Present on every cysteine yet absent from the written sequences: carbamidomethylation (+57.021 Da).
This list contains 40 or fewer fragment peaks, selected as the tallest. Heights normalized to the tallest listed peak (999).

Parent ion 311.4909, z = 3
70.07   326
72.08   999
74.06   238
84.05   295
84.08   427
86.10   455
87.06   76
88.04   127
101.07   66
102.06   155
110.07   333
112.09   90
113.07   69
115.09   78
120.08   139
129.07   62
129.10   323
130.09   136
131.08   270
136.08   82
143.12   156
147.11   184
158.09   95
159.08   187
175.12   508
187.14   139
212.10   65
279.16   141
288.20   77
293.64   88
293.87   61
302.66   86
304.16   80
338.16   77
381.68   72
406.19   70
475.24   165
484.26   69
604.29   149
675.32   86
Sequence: VASAEYHR
Est. probability: 0.99
Also possible: n/a
Modified residues: none | Calculated mass: 931.4512 Da | Error: -0.3 ppm | Bond coverage: 5 of 7 | From protein: Mortality factor 4-like protein 2 (MORF4L2, Q15014) | Protein positions: 278-285 | Protein's organism: Homo sapiens | Stretches of unproven order: V1-A2, Y6-H7
Interpreted peaks: 72.08 imm V | 84.05 imm E-18 | 102.06 imm E | 110.07 imm H | 112.09 imm R-17 | 136.08 imm Y | 143.12 a(2) | 158.09 y(1)-17 | 175.12 y(1) | 293.64 y(4)-18^2+ | 338.16 y(5)^2+ | 381.68 y(6)^2+ | 475.24 y(3) | 604.29 y(4) | 675.32 y(5)

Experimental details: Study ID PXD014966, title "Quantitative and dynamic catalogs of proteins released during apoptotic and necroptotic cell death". The sample analysed here came from Homo sapiens. Sample conditions: time: 3 h; method: label-free. Protein cleavage by trypsin. Frag. method: HCD.